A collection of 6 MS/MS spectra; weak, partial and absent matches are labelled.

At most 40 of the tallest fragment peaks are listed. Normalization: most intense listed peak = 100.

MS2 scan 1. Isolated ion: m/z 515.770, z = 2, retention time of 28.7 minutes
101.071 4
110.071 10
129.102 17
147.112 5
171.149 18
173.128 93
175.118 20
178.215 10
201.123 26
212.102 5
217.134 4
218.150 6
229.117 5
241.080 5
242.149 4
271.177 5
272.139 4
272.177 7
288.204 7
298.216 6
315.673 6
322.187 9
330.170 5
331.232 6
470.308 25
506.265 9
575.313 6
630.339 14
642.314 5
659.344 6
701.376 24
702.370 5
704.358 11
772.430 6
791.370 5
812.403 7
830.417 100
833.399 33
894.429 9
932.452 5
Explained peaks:
mz,ion
175.118,y1 +R
470.308,y4 +PVV
630.339,y5 +C(cam)
315.673,y5++
701.376,y6 +A
830.417,y7 +E
201.123,b2 +TV
330.170,b3 +E
812.403,y7-H2O
173.128,a2
229.117,int VE
Candidate: TVEAC(cam)PVVR
Match probability: 0.99
Bonds covered: 5 of 8; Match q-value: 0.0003

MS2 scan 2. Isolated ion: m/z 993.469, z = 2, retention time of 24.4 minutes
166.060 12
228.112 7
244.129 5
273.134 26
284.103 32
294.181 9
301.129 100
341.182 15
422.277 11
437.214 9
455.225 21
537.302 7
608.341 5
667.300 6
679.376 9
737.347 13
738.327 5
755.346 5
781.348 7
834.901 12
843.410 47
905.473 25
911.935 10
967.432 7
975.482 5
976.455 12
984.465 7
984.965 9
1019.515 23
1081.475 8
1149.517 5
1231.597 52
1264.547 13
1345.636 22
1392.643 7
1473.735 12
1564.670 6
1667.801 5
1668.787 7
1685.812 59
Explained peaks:
mz,ion
294.181,y2 +FK
422.277,y3 +K
537.302,y4 +D
608.341,y5 +A
679.376,y6 +A
905.473,y8 +PE
1019.515,y9 +N
1231.597,y11 +PD
1345.636,y12 +N
1473.735,y13 +K
1685.812,y15 +PD
843.410,y15++
911.935,y16++ +H
301.129,b2 +YH
755.346,b6
967.432,b8 +PD
1081.475,b9 +N
1564.670,b14
1667.801,y15-H2O
1668.787,y15-NH3
834.901,y15-NH3++
738.327,b6-NH3
273.134,a2
984.465,precursor-H2O++
984.965,precursor-NH3++
244.129,int DK
341.182,int PDK
455.225,int PDKN
667.300,int PDKNPD
Candidate: YHPDKNPDNPEAADKFK
Match probability: 0.99
Bonds covered: 12 of 16; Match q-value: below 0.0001

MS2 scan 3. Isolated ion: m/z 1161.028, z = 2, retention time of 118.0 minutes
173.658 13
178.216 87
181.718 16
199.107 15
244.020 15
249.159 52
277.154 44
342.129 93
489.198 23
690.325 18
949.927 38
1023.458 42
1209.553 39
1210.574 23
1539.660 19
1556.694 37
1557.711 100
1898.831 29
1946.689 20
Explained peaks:
mz,ion
690.325,y6
1209.553,y11
1556.694,y14 +PSY
277.154,b2 +YL
1539.660,y14-NH3
249.159,a2
342.129,int PED
489.198,int FPED
Candidate: YLFPEDPSYSSTMIDDEALK
Match probability: 0.60

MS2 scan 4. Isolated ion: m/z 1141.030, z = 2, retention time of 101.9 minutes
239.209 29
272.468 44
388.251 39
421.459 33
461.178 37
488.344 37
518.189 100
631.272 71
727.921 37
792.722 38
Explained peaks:
mz,ion
388.251,y3 +IQK
518.189,b5
631.272,b6 +L
Candidate: (pyro)-QGEYGLASIC(cam)NGGGGASAM(ox)LIQK
Match probability: 0.60

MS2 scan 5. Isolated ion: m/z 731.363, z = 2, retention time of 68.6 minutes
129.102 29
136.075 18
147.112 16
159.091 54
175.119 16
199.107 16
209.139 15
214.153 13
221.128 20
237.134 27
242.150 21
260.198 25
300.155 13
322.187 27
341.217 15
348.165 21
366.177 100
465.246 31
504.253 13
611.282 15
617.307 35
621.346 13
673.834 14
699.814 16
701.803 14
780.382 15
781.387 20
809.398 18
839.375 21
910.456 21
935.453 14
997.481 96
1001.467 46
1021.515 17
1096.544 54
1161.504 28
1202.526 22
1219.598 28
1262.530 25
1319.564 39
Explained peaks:
mz,ion
147.112,y1 +K
260.198,y2 +L
809.398,y7
910.456,y8 +T
997.481,y9 +S
1096.544,y10 +V
617.307,y11++ +H
366.177,b3 +DLH
465.246,b4 +V
839.375,b8
1202.526,b11 +FTD
129.102,y1-H2O
348.165,b3-H2O
209.139,int HV-CO
237.134,int HV
Candidate: DLHVSTGEFTDLK
Match probability: 0.99
Bonds covered: 8 of 12; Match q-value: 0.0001

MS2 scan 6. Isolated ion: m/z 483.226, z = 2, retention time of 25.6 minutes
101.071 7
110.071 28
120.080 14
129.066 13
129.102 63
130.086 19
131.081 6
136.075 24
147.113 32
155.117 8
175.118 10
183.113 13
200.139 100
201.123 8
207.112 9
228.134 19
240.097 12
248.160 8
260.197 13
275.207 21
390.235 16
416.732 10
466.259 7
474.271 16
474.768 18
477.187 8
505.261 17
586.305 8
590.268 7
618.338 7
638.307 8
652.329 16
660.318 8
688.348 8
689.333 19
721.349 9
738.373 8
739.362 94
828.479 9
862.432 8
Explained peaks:
mz,ion
147.113,y1 +K
660.318,y5
129.102,y1-H2O
130.086,y1-NH3
131.081,a2
110.071,imm H
120.080,imm F
Candidate: ASFNHFDK
Match probability: 0.50

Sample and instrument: Species of origin: Homo sapiens. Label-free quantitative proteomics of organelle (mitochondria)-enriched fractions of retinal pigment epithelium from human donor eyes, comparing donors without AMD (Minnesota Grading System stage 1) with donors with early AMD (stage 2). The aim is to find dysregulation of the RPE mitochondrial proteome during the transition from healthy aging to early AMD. Cleaved with trypsin. MS used: Orbitrap Fusion Lumos.